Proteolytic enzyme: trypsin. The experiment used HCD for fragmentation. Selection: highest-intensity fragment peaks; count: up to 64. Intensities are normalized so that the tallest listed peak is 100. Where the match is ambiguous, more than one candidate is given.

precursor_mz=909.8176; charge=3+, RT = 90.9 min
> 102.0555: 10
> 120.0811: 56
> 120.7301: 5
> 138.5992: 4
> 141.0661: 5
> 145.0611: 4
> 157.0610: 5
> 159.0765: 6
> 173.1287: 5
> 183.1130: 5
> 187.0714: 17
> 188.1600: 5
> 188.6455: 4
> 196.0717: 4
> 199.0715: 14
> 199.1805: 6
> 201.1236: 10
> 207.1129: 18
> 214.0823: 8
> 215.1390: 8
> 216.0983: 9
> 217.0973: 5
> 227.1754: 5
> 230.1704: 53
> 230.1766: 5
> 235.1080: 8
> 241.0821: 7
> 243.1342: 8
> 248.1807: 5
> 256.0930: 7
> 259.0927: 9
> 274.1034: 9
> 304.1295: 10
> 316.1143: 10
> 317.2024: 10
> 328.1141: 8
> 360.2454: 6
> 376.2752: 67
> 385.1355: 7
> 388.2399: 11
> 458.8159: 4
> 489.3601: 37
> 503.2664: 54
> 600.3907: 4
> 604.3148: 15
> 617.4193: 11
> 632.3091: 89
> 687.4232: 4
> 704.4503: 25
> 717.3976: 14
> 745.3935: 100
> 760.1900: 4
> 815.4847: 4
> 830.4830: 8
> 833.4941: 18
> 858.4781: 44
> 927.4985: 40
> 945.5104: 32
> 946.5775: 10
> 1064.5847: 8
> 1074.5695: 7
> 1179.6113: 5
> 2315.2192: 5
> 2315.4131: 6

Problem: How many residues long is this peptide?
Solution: 21 residues long.

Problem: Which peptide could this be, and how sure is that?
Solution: {"[TMT6plex]-SADELLSFSSGEESLLESQIK[TMT6plex]": "99%"}

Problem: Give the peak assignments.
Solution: 745.3935 (b5), 632.3091 (b4), 376.2752 (y1), 120.0811 (imm. F), 503.2664 (b3), 230.1704 (cleaved tag), 858.4781 (b6), 927.4985 (b7-H2O), 489.3601 (y2), 945.5104 (b7), 704.4503 (y4), 833.4941 (y5), 207.1129 (int SF-CO), 187.0714 (int AD), 604.3148 (a4), 717.3976 (a5), 388.2399 (b2), 617.4193 (y3), 946.5775 (y6), 201.1236 (int LS), 102.0555 (imm. E), 316.1143 (int ADE), 317.2024 (b1), 259.0927 (int EE), 216.0983 (int SQ), 274.1034 (int SGE), 235.1080 (int SF), 830.4830 (a6), 243.1342 (int EL), 215.1390 (int EL-CO), 241.0821 (int EE-H2O), 256.0930 (int SGE-H2O), 1074.5695 (b8-H2O), 199.1805 (int LL-CO), 159.0765 (int AD-CO), 360.2454 (a2), 227.1754 (int LL), 183.1130 (int LS-H2O), 1179.6113 (b9), 217.0973 (int SF-H2O), 173.1287 (int LS-CO), 145.0611 (int SG), 600.3907 (y3-NH3), 687.4232 (y4-NH3), 815.4847 (y5-H2O)

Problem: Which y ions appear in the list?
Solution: y1, y2, y3, y4, y5 and y6.

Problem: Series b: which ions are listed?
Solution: b1, b2, b3, b4, b5, b6, b7 and b9.

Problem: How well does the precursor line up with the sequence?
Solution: Using the theoretical m/z of 909.8162, one obtains an error of +1.5 ppm.